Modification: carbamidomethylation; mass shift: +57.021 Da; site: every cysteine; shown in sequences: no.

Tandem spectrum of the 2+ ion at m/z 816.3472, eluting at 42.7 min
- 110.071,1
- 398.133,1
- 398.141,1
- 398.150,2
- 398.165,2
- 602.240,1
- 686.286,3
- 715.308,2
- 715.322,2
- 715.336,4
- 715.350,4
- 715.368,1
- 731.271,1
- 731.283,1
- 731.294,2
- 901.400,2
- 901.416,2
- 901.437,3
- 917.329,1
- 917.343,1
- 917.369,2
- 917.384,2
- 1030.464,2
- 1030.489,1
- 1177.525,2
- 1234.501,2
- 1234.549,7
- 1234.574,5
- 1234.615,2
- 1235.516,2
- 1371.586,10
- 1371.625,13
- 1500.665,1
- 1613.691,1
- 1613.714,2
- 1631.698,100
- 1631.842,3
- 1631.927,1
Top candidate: MEHGFEWPEEGQR
Chance of being right: 99%
Could also be: none
Modified residues: none | Matched intensity: 70% | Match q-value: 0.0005 | Stretches of unproven order: P8-R13
Fragment ions: precursor at 1631.698; y11 at 1371.625; y10 at 1234.549; y6 at 715.336; y7 at 901.416; y8 at 1030.464; y9 at 1177.525; b3 at 398.150; b7 at 917.369; b6 at 731.283; b5 at 602.240; y12 at 1500.665; immonium H at 110.071

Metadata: The biological material was derived from Gossypium hirsutum. The protease used was trypsin. Acquisition was done on TripleTOF 6600.